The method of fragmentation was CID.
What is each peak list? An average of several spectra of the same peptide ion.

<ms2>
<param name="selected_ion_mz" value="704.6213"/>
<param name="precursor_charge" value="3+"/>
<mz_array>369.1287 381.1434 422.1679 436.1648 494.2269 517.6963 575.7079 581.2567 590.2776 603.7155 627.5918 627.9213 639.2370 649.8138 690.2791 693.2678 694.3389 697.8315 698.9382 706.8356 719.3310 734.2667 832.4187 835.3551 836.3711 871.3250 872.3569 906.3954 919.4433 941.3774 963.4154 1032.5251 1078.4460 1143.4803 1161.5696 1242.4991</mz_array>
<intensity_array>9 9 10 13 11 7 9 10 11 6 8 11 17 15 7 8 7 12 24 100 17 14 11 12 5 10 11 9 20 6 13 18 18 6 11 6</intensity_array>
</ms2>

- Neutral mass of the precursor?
  2110.842 Da. Working: subtract the proton mass 1.00728 from the m/z, then multiply by 3.

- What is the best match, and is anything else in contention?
  C[+57.0215]AHHNNHYDGAMNFMHR [99%]

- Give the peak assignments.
  369.1287 b3, 436.1648 b7²⁺, 517.6963 b8²⁺, 590.2776 y4, 603.7155 b10²⁺, 627.5918 y15³⁺, 627.9213 y15³⁺ iso1, 639.2370 b11²⁺, 698.9382 precursor-NH3³⁺, 734.2667 b6, 835.3551 y6, 836.3711 y6 iso1, 871.3250 b7, 872.3569 y14²⁺, 906.3954 y7, 963.4154 y8, 1078.4460 y9